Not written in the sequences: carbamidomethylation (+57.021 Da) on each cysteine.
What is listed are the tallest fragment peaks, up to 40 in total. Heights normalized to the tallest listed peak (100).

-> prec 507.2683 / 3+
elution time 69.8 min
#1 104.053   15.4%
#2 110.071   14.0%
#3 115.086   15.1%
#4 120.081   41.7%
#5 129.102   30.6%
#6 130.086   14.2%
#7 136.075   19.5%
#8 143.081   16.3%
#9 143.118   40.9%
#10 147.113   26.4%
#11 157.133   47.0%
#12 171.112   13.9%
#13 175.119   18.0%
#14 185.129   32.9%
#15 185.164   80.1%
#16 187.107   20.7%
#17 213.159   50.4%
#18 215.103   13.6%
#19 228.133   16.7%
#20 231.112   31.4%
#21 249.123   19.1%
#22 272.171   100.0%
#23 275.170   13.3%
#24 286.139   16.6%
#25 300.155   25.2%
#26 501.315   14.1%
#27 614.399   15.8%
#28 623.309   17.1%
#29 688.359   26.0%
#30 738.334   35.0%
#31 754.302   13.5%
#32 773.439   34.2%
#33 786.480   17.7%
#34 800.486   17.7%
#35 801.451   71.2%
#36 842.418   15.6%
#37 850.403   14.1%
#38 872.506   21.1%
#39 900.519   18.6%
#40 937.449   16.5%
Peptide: LADVAIDIQGHDPR
Confidence in the match: fairly high
Alternative assignments: none found
Calculated monoisotopic mass: 1518.7791 Da; Error: +2.6 ppm; Share of listed intensity explained: 25%; Measured neutral mass: 1518.783 Da; Residues the ladder does not order: L1-A2, V4-I6, D7-D12
Fragment annotation:
- y1+, 175.119
- y2+, 272.171
- y8+, 937.449
- b2+, 185.129
- b3+, 300.155
- a2+, 157.133
- int ADV, 286.139
- immonium H, 110.071

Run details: The protease here was trypsin. MS2 spectra: HCD, acquired on Orbitrap Exploris 480.